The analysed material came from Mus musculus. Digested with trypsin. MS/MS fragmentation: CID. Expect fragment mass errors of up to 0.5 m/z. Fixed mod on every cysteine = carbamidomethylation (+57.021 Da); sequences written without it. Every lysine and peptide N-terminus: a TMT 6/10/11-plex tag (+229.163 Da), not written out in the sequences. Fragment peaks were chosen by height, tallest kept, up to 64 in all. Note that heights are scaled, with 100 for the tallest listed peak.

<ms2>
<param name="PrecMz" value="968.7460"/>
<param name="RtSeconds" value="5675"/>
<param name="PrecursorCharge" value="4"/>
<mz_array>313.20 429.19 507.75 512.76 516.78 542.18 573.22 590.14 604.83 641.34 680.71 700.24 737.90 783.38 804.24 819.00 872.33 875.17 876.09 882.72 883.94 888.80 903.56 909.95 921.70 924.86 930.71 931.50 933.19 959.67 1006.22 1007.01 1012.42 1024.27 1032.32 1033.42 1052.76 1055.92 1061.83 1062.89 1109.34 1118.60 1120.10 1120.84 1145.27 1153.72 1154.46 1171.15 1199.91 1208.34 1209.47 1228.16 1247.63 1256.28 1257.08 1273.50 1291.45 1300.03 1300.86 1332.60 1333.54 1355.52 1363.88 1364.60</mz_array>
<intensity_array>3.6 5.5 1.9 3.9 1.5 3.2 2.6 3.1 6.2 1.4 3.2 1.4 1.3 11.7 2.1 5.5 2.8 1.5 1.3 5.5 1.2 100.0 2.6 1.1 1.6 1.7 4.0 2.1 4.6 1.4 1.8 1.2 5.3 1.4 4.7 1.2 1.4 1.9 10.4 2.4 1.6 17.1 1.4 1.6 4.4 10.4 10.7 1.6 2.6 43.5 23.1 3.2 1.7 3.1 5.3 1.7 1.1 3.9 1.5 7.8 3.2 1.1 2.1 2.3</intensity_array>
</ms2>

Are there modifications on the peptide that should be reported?
No.

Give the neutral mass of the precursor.
First m/z − 1.00728, then × 4: 3870.955 Da.

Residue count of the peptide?
Length: 34 residues.

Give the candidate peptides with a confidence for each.
GSSEPDTEIQSGGGTEVYVLAKPSPPEVSGPADR
P(correct): 99%

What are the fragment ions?
512.76 (y10++); 590.14 (b4); 604.83 (y12++); 783.38 (y13++); 888.80 (b22+++); 930.71 (b17++); 1012.42 (b18++); 1032.32 (b8); 1033.42 (b8 M+1); 1061.83 (b19++); 1118.60 (b20++); 1145.27 (b9); 1154.46 (b21++); 1208.34 (y12); 1209.47 (y12 M+1); 1228.16 (y22++); 1300.03 (y24++); 1363.88 (y25++)

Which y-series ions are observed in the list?
y10, y12, y13, y22, y24 and y25.

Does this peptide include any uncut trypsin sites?
None present.